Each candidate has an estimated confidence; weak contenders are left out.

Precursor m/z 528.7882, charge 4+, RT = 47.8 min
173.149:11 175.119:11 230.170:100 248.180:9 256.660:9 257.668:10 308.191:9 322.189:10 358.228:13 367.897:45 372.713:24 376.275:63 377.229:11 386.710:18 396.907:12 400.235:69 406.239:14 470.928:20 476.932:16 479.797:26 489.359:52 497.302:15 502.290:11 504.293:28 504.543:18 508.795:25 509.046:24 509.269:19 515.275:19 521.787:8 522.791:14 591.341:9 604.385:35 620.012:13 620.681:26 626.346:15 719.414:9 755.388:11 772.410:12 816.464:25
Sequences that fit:
#1 (tmt)-QREEK(tmt)S(ph)PDDLK(tmt): 99%
Modifications: a TMT 6/10/11-plex tag on the N-terminus, a TMT 6/10/11-plex tag on K5, phosphorylation on S6 and a TMT 6/10/11-plex tag on K11 | Bond coverage: 10 of 10 | From protein: M-phase phosphoprotein 8 (MPHOSPH8, Q99549) | Protein's organism: Homo sapiens | Measured neutral mass: 2111.124 Da | Order not fixed by the main ion series: none
Identified fragments: 376.275 (y1); 489.359 (y2); 604.385 (y3); 719.414 (y4); 816.464 (y5); 358.228 (b1); 257.668 (b2++); 322.189 (b3++); 772.410 (b4); 386.710 (b4++); 377.229 (b5+++); 497.302 (b2-NH3); 626.346 (b3-NH3); 755.388 (b4-NH3); 504.293 (parent-H3PO4++++); 230.170 (tag ion); 504.543 (parent-H3PO4++++ isotope)

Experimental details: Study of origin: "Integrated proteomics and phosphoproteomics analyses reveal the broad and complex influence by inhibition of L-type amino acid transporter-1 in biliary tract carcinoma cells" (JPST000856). The sample originates from Homo sapiens. Conditions of this sample: strain: HuCCT1; material: biliary tract cancer cells; extract: IMAC phosphopeptide enrichment. Digestion of the proteins employed trypsin. Run on Q Exactive.